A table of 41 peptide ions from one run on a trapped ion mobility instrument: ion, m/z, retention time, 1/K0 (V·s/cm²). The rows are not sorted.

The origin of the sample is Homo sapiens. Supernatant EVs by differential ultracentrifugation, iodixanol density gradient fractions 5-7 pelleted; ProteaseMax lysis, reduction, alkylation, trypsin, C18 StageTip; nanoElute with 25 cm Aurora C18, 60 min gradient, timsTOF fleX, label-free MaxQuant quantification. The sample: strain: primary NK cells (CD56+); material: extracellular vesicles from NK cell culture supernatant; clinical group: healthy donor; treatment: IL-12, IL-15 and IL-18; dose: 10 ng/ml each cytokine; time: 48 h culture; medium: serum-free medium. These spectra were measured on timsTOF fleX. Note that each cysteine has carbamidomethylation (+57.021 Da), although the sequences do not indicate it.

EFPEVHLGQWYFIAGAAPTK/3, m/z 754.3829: 47.6 min, 1/K0 1.025
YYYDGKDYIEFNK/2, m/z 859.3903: 24.1 min, 1/K0 1.117
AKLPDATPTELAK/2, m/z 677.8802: 16.5 min, 1/K0 1.023
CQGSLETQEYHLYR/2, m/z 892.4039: 17.6 min, 1/K0 1.109
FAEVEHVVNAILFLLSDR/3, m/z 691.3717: 64.5 min, 1/K0 0.964
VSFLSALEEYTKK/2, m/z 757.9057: 37.9 min, 1/K0 1.085
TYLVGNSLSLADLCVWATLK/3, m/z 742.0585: 57.8 min, 1/K0 1.014
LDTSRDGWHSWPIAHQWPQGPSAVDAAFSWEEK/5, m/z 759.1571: 45.0 min, 1/K0 1.033
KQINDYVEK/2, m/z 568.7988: 9.0 min, 1/K0 0.913
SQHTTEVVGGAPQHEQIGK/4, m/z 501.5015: 9.4 min, 1/K0 0.865
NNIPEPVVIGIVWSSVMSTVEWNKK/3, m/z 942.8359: 63.0 min, 1/K0 1.188
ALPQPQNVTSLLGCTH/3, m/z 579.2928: 36.4 min, 1/K0 0.858
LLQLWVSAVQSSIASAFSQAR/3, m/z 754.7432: 61.6 min, 1/K0 1.032
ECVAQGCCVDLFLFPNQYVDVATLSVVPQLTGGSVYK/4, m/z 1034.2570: 63.0 min, 1/K0 1.222
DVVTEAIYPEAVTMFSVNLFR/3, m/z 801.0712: 63.1 min, 1/K0 1.062
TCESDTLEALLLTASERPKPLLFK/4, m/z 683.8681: 49.7 min, 1/K0 0.991
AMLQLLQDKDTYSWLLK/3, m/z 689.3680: 48.4 min, 1/K0 0.958
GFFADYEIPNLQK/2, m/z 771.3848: 39.9 min, 1/K0 1.035
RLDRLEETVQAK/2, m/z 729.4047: 11.5 min, 1/K0 1.059
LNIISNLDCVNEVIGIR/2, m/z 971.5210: 51.4 min, 1/K0 1.163
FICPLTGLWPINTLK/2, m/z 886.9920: 56.5 min, 1/K0 1.147
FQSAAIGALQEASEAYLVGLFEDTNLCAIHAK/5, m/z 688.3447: 61.6 min, 1/K0 0.950
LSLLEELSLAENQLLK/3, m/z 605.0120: 61.2 min, 1/K0 0.914
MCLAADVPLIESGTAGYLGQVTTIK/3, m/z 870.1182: 53.9 min, 1/K0 1.137
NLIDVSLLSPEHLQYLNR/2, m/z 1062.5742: 46.3 min, 1/K0 1.270
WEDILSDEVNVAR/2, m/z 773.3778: 35.5 min, 1/K0 1.036
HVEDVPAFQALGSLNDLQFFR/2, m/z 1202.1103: 54.9 min, 1/K0 1.274
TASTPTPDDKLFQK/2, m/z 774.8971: 16.6 min, 1/K0 1.045
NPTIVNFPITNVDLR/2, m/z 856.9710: 42.9 min, 1/K0 1.117
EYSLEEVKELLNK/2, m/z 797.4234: 35.8 min, 1/K0 1.094
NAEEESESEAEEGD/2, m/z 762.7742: 10.2 min, 1/K0 0.973
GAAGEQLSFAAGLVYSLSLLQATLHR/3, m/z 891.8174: 64.2 min, 1/K0 1.162
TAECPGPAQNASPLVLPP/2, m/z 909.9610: 36.3 min, 1/K0 1.121
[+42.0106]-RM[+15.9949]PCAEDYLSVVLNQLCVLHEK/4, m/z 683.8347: 57.3 min, 1/K0 0.925
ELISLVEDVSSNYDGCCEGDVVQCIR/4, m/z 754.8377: 47.2 min, 1/K0 0.982
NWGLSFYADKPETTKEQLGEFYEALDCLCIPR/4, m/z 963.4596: 54.6 min, 1/K0 1.149
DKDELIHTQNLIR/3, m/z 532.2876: 19.5 min, 1/K0 0.875
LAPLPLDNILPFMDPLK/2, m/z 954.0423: 62.8 min, 1/K0 1.213
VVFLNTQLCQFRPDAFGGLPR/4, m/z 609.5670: 45.7 min, 1/K0 0.912
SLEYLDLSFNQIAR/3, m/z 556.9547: 45.0 min, 1/K0 0.862
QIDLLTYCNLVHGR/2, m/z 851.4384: 33.4 min, 1/K0 1.121